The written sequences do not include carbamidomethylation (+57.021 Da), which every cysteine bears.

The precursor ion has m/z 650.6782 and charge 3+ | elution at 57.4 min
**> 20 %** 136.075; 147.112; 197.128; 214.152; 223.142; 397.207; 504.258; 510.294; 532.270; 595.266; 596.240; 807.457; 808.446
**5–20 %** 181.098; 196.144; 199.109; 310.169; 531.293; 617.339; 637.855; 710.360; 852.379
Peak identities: y1 (147.112), y3 (397.207), y3++ (199.109), y4 (510.294), y7 (807.457), b5-H2O (595.266), b5-NH3 (596.240), a2 (214.152), imm. Y (136.075)
ID: QLSM(+15.99)HIAAM(+15.99)KPTVLSYK
Confidence: 45%
Could also be: QISM(+15.99)HIAAM(+15.99)KPTVLSYK (prob. 45%)
Neutral mass: 1949.013 Da

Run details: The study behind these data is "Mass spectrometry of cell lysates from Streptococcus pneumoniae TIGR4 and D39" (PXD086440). The study's record names Streptococcus pneumoniae TIGR4 and Streptococcus pneumoniae D39. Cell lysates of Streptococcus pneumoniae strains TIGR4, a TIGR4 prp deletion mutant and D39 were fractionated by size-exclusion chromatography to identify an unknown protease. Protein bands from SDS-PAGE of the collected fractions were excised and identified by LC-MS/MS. Filtered lysates separated on Superdex 75 SEC; fractions 4-5 concentrated (10 kDa cutoff), run on 12% SDS-PAGE, Coomassie-stained bands excised and trypsin-digested; LC-MS/MS on Q Exactive HF. Sample details: strain: TIGR4; genotype: wild type; material: cell lysate; extract: size-exclusion fractions 4-5, >10 kDa, SDS-PAGE band. Proteolysis was carried out with trypsin. MS/MS acquired on Q Exactive HF.